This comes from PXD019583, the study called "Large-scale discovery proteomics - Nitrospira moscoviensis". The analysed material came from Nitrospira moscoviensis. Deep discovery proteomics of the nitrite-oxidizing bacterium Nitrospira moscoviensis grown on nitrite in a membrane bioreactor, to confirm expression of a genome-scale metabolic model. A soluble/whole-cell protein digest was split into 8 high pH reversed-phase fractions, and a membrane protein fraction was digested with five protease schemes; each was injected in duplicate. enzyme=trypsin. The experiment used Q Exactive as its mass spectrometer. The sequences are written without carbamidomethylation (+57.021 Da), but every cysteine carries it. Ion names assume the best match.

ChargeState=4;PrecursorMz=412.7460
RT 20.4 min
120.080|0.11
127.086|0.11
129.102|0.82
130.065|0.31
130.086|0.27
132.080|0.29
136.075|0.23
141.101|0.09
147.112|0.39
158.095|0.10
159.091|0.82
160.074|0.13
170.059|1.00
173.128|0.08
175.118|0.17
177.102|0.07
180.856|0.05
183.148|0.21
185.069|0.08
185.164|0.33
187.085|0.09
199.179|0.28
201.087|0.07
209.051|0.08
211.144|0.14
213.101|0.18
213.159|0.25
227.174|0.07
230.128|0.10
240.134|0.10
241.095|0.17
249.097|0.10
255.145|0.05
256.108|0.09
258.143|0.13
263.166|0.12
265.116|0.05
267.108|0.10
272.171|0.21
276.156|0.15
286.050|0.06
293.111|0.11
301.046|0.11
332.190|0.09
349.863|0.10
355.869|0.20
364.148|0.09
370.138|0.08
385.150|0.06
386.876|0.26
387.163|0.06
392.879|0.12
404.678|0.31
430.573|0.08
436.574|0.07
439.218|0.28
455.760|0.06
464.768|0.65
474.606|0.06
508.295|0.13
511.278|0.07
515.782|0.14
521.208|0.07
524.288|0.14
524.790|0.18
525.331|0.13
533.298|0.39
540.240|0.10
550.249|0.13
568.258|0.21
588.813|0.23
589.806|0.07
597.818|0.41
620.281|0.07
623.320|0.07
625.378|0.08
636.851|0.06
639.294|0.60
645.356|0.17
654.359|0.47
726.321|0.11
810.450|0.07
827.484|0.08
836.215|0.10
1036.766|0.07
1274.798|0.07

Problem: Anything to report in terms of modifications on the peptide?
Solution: None to report.

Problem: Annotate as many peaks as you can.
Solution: 175.12: y1 +R, 272.17: y2 +P, 827.48: y7, 464.77: y8^2 +T, 533.30: y9^2 +H, 355.87: y9^3, 597.82: y10^2 +E, 654.36: y11^2 +I, 436.57: y11^3, 158.10: y1-17, 255.15: y2-17, 625.38: y5-17, 810.45: y7-17, 455.76: y8-18^2, 524.29: y9-18^2, 524.79: y9-17^2, 588.81: y10-18^2, 645.36: y11-18^2, 211.14: b2-17

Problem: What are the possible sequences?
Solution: KVIIEHTGQTLRPR
Confidence in the match: 0.99